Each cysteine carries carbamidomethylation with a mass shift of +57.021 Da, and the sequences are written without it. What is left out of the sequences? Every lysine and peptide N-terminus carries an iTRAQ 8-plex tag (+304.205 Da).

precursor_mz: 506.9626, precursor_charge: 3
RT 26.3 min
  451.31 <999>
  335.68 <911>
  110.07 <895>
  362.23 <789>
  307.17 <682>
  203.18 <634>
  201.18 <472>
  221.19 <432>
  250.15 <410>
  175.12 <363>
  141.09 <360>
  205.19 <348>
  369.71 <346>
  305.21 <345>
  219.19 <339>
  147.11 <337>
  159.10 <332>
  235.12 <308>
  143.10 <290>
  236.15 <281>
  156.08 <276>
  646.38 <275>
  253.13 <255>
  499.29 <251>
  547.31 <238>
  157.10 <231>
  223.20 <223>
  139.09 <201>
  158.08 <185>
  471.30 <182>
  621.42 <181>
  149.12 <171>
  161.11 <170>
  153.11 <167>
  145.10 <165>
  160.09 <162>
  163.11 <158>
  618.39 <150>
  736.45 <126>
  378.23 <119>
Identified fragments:
mz,ion
451.31,y(1)
335.68,b(4)²⁺
110.07,imm(H)
362.23,b(1)
307.17,b(3)²⁺
250.15,b(2)²⁺
305.21,whole tag
499.29,b(2)
471.30,a(2)
621.42,y(3)
736.45,y(4)
Top hit: GHNGLDGLK (confidence 99%)
Modifications: only the fixed ones; Molecular formula: C52[13C]14H111N19[15N]2O19; Theoretical neutral mass: 1517.8775 Da; Explained intensity: 42%; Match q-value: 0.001; From protein: Alpha2 chain of type I collagen (COL1A2, A0A1S7J1Y9); Precursor neutral mass: 1517.866 Da; Order taken from the database: G7-L8

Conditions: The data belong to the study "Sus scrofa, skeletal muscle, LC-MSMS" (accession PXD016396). The analysed material came from Sus scrofa domesticus. The sample: run type: fraction series; strain: Duroc x Landrace x Large White crossbred; material: longissimus dorsi skeletal muscle; multiplexed diets: control (1.31% lysine), lysine deficiency (0.83% lysine), lysine rescue, pooled reference; fraction: 12. Cleaved with trypsin. MS/MS on Orbitrap Fusion, fragmentation by HCD.